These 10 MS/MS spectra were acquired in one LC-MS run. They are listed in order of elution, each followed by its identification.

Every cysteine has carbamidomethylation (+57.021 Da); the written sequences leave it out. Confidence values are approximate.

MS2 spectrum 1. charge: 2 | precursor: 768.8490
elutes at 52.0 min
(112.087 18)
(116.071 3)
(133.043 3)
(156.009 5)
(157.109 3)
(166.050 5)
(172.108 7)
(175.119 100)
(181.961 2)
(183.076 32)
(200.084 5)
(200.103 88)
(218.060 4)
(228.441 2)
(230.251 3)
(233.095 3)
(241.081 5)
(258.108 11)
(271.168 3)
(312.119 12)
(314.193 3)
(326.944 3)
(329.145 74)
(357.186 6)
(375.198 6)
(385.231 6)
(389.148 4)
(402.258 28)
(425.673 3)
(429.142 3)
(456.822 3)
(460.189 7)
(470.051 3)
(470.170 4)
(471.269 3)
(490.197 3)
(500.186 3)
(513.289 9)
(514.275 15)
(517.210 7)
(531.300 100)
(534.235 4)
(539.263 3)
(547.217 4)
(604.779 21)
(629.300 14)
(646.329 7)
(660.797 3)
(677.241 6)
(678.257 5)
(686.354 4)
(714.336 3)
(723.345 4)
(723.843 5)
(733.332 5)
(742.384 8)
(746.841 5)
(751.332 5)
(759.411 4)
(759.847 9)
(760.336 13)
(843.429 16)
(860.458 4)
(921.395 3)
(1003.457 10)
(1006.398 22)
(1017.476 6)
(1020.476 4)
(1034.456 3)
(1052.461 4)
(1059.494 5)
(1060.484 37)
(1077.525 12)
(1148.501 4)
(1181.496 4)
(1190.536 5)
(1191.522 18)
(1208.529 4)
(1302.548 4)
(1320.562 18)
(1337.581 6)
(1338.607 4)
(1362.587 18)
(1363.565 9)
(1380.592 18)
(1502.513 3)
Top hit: AQEMGCTLDEARR
Chance of being right: 0.99
Share of listed intensity explained: 83%
Measured neutral mass: 1535.683 Da
Order taken from the database: A11-R12
Assignments:
112.087: imm R-NH3
133.043: imm C(cam)
157.109: y1-H2O
172.108: a2
175.119: y1
183.076: b2-NH3
200.103: b2
218.060: int GC
258.108: int QE
312.119: b3-NH3
314.193: y2-NH3
329.145: b3
357.186: int EAR
385.231: y3-NH3
389.148: int QEM
402.258: y3
460.189: b4
490.197: int CTLD
500.186: b5-NH3
513.289: y4-H2O
514.275: y4-NH3
517.210: b5
531.300: y4
539.263: y9²⁺
604.779: y10²⁺
629.300: y5-NH3
646.329: y5
660.797: y11-NH3²⁺
677.241: b6
733.332: y12²⁺
742.384: y6-NH3
759.411: y6
759.847: p-H2O²⁺
760.336: p-NH3²⁺
843.429: y7-NH3
860.458: y7
1003.457: y8-NH3
1006.398: b9
1020.476: y8
1059.494: y9-H2O
1060.484: y9-NH3
1077.525: y9
1190.536: y10-H2O
1191.522: y10-NH3
1320.562: y11-NH3
1337.581: y11
1362.587: b12

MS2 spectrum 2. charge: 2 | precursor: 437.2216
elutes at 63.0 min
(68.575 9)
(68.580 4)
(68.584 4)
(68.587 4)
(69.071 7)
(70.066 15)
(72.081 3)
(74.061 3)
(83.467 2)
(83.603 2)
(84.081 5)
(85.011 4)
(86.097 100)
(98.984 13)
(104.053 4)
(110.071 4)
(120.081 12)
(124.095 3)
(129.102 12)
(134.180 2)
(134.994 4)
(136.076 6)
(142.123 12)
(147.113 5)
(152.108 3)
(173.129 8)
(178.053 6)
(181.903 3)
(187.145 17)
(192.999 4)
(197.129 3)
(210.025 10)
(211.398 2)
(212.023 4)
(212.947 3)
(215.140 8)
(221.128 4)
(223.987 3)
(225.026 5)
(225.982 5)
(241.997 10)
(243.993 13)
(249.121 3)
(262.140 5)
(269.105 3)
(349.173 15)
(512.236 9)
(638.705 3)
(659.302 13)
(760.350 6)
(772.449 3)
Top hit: ITFYSDK
Chance of being right: 0.99
Share of listed intensity explained: 53%
Measured neutral mass: 872.429 Da
Order taken from the database: none
Assignments:
74.061: imm T
84.081: imm K-NH3
86.097: imm L/I
120.081: imm F
129.102: y1-H2O
136.076: imm Y
147.113: y1
187.145: a2
197.129: b2-H2O
215.140: b2
262.140: y2
349.173: y3
512.236: y4
659.302: y5
760.350: y6

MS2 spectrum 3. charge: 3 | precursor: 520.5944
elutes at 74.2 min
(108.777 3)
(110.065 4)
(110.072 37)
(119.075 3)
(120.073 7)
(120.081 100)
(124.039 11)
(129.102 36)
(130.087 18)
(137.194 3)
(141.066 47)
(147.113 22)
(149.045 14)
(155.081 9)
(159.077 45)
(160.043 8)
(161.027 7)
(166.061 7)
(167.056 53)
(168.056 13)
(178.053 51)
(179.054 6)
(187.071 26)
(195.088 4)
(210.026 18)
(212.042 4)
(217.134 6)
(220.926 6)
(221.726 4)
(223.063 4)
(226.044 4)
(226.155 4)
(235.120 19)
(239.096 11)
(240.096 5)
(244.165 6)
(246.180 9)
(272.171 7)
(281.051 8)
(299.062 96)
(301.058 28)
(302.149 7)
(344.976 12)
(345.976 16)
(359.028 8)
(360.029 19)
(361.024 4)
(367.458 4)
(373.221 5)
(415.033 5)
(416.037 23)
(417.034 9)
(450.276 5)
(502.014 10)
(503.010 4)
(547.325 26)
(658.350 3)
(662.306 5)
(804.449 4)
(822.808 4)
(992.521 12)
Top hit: GEFPHGMKEPGFVK
Chance of being right: 0.99
Share of listed intensity explained: 36%
Measured neutral mass: 1558.761 Da
Order taken from the database: G1-E2, F3-H5, G6-M7, K8-E9, G11-F12
Assignments:
110.072: imm H
120.081: imm F
129.102: y1-H2O
130.087: y1-NH3
147.113: y1
159.077: a2
187.071: b2
246.180: y2
302.149: int PGF
450.276: y4
547.325: y5
658.350: y6-H2O
804.449: y7
992.521: y9

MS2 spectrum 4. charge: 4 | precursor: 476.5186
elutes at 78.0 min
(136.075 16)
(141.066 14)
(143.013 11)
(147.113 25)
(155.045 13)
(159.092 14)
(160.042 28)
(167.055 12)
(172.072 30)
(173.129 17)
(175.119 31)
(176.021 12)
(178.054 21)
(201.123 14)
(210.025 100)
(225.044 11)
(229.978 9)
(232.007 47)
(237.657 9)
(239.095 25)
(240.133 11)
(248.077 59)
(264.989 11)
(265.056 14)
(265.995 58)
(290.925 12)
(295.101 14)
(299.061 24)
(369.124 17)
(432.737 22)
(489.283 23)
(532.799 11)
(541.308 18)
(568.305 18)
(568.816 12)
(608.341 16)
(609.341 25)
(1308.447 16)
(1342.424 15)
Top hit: GNLKQLNASLSPSVYRR
Chance of being right: 0.90
Share of listed intensity explained: 21%
Measured neutral mass: 1902.045 Da
Order taken from the database: G1-N2, L3-Q5, L6-N7, S11-R16
Assignments:
136.075: imm Y
155.045: b2-NH3
172.072: b2
175.119: y1
432.737: y7²⁺
489.283: y8²⁺
532.799: y9²⁺
541.308: b5
568.305: y10²⁺

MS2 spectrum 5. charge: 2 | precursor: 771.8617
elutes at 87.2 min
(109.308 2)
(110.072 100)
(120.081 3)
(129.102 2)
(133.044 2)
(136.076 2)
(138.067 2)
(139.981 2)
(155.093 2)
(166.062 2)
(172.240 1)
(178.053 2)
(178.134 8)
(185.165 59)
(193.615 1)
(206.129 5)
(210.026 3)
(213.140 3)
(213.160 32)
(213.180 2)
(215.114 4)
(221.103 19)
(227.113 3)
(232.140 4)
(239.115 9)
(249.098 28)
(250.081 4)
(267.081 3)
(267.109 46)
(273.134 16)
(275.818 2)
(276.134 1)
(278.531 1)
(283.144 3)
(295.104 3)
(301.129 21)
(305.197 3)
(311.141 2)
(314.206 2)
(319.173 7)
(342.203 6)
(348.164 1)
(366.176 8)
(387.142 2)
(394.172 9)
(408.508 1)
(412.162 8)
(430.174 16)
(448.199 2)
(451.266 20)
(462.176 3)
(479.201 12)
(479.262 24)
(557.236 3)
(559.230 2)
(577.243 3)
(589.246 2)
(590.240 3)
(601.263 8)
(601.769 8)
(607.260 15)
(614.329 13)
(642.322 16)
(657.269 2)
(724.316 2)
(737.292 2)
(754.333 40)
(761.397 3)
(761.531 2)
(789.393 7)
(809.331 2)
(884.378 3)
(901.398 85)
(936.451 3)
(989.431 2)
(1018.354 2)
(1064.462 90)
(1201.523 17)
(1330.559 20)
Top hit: LVEHYFFQCSRG
Chance of being right: 0.99
Share of listed intensity explained: 88%
Measured neutral mass: 1541.709 Da
Order taken from the database: L1-V2, R11-G12
Assignments:
110.072: imm H
120.081: imm F
133.044: imm C(cam)
136.076: imm Y
185.165: a2
213.160: b2
215.114: y2-NH3
232.140: y2
239.115: int EH-CO
249.098: int EH-H2O
267.109: int EH
273.134: int HY-CO
276.134: int FQ
283.144: int YF-CO
301.129: int HY
311.141: int YF
314.206: a3
319.173: y3
342.203: b3
348.164: int VEH-H2O
366.176: int VEH
412.162: int EHY-H2O
430.174: int EHY
448.199: int HYF
451.266: a4
462.176: y4-NH3
479.201: y4
479.262: b4
577.243: int EHYF
589.246: y5-H2O
590.240: y5-NH3
601.263: y9²⁺
601.769: y9²⁺ M+1
607.260: y5
614.329: a5
642.322: b5
657.269: y10-NH3²⁺
754.333: y6
761.397: a6
789.393: b6
884.378: y7-NH3
901.398: y7
936.451: b7
1064.462: y8
1201.523: y9
1330.559: y10

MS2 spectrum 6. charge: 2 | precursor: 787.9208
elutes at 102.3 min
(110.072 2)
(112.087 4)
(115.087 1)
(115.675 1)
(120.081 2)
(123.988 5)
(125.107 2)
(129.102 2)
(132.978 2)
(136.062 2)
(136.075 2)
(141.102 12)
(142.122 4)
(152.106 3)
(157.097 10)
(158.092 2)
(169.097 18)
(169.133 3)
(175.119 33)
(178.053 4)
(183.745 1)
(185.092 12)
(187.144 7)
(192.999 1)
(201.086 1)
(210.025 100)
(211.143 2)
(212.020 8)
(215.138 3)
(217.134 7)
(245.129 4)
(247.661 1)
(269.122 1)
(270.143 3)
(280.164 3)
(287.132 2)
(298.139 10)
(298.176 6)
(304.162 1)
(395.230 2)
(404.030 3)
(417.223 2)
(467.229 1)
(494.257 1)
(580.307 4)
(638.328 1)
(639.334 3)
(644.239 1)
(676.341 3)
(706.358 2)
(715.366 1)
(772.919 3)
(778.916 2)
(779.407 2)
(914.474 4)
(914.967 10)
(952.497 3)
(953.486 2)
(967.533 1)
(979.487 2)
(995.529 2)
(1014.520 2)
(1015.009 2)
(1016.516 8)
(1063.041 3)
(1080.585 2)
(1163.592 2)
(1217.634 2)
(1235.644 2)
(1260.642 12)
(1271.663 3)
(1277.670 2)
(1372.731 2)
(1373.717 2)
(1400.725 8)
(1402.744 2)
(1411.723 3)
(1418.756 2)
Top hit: SPLPFPAREIYER
Chance of being right: 0.99
Share of listed intensity explained: 34%
Measured neutral mass: 1573.827 Da
Order taken from the database: S1-P2, F5-E9
Assignments:
112.087: imm R-NH3
120.081: imm F
136.075: imm Y
157.097: a2
158.092: y1-NH3
175.119: y1
185.092: b2
280.164: b3-H2O
287.132: y2-NH3
298.176: b3
304.162: y2
395.230: b4
467.229: y3
580.307: y4
639.334: y10²⁺
778.916: p-H2O²⁺
779.407: p-NH3²⁺
967.533: a9
995.529: b9
1016.516: y8-NH3
1163.592: y9-NH3
1260.642: y10-NH3
1271.663: b11
1277.670: y10
1372.731: y11-H2O
1373.717: y11-NH3
1400.725: b12

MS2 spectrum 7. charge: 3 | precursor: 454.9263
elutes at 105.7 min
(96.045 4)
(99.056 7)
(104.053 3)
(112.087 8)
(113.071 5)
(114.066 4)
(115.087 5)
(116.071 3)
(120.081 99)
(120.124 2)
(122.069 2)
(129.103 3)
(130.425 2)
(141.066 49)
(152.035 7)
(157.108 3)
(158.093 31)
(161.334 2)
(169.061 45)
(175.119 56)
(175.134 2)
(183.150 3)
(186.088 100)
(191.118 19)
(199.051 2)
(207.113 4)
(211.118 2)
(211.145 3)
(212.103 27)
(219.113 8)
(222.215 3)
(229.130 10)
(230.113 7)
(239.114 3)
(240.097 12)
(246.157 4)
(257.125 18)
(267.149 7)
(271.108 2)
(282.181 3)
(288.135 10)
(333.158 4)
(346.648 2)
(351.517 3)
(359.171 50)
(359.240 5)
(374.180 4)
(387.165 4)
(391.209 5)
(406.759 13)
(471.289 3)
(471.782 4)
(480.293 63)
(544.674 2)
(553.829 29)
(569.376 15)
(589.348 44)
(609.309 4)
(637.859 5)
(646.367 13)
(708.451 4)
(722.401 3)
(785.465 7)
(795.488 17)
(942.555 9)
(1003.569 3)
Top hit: ANAFFSRLPIAR
Chance of being right: 0.99
Share of listed intensity explained: 73%
Measured neutral mass: 1361.757 Da
Order taken from the database: S6-R7, L8-P9
Assignments:
112.087: imm R-NH3
120.081: imm F
157.108: y1-H2O
158.093: a2
169.061: b2-NH3
175.119: y1
183.150: int LP-CO
186.088: b2
191.118: int AF-CO
211.145: int LP
219.113: int AF
229.130: a3
239.114: b3-H2O
240.097: b3-NH3
246.157: y2
257.125: b3
282.181: int PIA
333.158: int NAF
359.240: y3
387.165: b4-NH3
391.209: int FSR
406.759: y7²⁺
471.289: y8-H2O²⁺
471.782: y8-NH3²⁺
480.293: y8²⁺
553.829: y9²⁺
569.376: y5
589.348: y10²⁺
637.859: y11-NH3²⁺
646.367: y11²⁺
708.451: y6-NH3
795.488: y7-NH3
942.555: y8-NH3

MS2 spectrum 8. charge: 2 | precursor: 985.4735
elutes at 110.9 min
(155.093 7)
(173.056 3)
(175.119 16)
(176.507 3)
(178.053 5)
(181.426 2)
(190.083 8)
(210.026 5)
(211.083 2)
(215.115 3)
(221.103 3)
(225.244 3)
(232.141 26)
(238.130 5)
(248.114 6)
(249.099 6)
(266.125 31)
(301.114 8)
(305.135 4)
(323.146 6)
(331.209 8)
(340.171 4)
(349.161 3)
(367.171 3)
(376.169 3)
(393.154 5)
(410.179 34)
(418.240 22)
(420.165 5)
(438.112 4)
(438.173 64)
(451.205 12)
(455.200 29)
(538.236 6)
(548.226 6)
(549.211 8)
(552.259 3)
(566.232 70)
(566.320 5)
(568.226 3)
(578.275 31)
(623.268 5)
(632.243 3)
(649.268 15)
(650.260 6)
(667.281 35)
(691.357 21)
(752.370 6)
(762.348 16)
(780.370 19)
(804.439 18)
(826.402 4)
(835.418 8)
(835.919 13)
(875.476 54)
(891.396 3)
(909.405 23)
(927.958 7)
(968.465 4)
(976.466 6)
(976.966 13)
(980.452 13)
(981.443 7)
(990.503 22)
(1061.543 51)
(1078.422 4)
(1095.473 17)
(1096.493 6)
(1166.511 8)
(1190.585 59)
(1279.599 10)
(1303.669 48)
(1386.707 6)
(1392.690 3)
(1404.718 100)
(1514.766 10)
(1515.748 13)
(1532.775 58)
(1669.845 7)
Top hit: DGQHQTLEADALLCSVGR
Chance of being right: 0.99
Share of listed intensity explained: 88%
Measured neutral mass: 1968.932 Da
Order taken from the database: none
Assignments:
173.056: b2
175.119: y1
215.115: y2-NH3
232.141: y2
238.130: int QH-CO
266.125: int QH
301.114: b3
323.146: int GQH
331.209: y3
349.161: int HQT-H2O
367.171: int HQT
410.179: a4
418.240: y4
420.165: b4-H2O
438.173: b4
451.205: int GQHQ
538.236: a5
548.226: b5-H2O
549.211: b5-NH3
566.232: b5
578.275: y5
649.268: b6-H2O
650.260: b6-NH3
667.281: b6
691.357: y6
752.370: a7
762.348: b7-H2O
780.370: b7
804.439: y7
835.418: y15²⁺
835.919: y15²⁺ M+1
875.476: y8
891.396: b8-H2O
909.405: b8
927.958: y17²⁺
976.466: p-H2O²⁺
976.966: p-NH3²⁺
980.452: b9
990.503: y9
1061.543: y10
1095.473: b10
1166.511: b11
1190.585: y11
1279.599: b12
1303.669: y12
1386.707: y13-H2O
1392.690: b13
1404.718: y13
1514.766: y14-H2O
1515.748: y14-NH3
1532.775: y14
1669.845: y15

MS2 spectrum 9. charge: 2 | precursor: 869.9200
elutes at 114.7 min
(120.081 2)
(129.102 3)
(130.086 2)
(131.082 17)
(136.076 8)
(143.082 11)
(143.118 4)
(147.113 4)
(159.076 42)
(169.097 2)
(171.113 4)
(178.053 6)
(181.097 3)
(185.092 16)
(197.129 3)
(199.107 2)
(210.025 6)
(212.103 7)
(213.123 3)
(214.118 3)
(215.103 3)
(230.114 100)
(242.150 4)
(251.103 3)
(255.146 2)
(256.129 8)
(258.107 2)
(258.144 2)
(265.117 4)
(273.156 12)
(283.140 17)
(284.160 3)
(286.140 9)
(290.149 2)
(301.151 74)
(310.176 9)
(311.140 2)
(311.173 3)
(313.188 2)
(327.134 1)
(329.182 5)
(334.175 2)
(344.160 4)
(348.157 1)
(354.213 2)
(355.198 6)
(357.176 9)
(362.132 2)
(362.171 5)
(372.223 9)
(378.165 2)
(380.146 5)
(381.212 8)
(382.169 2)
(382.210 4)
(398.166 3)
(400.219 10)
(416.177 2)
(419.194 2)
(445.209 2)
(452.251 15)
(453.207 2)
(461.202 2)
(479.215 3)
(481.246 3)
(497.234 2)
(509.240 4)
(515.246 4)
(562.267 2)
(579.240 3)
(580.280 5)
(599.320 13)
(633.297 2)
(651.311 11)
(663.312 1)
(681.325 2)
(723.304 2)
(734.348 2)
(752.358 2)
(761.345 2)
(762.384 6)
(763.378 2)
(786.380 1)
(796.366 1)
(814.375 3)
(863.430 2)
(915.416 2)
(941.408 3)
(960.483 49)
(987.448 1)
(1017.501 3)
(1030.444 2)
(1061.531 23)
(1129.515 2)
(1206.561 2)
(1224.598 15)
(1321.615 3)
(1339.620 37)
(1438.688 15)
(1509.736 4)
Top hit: SAAAVDYTPTYFAAYK
Chance of being right: 0.99
Share of listed intensity explained: 82%
Measured neutral mass: 1737.825 Da
Order taken from the database: S1-A2
Assignments:
120.081: imm F
129.102: y1-H2O
130.086: y1-NH3
131.082: a2
136.076: imm Y
143.082: int AA
143.118: int AV-CO
147.113: y1
159.076: b2
171.113: int AV
181.097: int TP-H2O
199.107: int TP
212.103: b3-H2O
214.118: int AAA
215.103: int VD
230.114: b3
242.150: int AAV
265.117: int YT
273.156: a4
283.140: b4-H2O
286.140: int AVD
290.149: int FAA
301.151: b4
310.176: y2
311.140: int YF
313.188: int AAAV
344.160: int YTP-H2O
357.176: int AAVD
362.171: int YTP
372.223: a5
378.165: int VDY
380.146: int DYT
381.212: y3
382.210: b5-H2O
400.219: b5
452.251: y4
479.215: int VDYT
497.234: b6-H2O
509.240: int PTYF
515.246: b6
580.280: int PTYFA
599.320: y5
651.311: int PTYFAA
761.345: b8-H2O
762.384: y6
863.430: y7
960.483: y8
1061.531: y9
1224.598: y10
1321.615: y11-H2O
1339.620: y11
1438.688: y12
1509.736: y13

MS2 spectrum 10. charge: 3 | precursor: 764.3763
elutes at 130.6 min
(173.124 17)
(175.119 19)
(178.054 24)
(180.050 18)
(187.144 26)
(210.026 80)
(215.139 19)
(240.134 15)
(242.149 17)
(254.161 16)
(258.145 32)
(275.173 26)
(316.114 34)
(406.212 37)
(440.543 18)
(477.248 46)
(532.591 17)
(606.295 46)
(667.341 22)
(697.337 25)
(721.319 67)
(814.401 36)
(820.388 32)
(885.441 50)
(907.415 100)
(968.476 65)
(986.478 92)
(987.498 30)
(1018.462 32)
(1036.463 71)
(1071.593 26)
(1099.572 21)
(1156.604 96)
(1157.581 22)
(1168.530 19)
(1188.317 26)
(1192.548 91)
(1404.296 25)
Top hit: RPPMGAGFATLGVESVDEAMQK
Chance of being right: 0.99
Share of listed intensity explained: 73%
Measured neutral mass: 2290.107 Da
Order taken from the database: R1-P2, P3-G7, Q21-K22
Assignments:
187.144: int TL-CO
215.139: int TL
254.161: b2
258.145: y2-NH3
275.173: y2
316.114: int DEA
406.212: y3
477.248: y4
606.295: y5
667.341: b7
721.319: y6
814.401: b8
820.388: y7
885.441: b9
907.415: y8
968.476: b10-H2O
986.478: b10
1018.462: y9-H2O
1036.463: y9
1099.572: b11
1156.604: b12
1192.548: y11

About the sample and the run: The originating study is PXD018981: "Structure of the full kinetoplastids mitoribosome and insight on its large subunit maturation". Species listed for the study: Leishmania tarentolae and Trypanosoma cruzi cruzi. Proteins precipitated in cold ammonium acetate/methanol, digested with trypsin, analysed by nanoLC-MS/MS on a Q Exactive Plus with EASY-nanoLC 1000, label-free. The digestion used trypsin.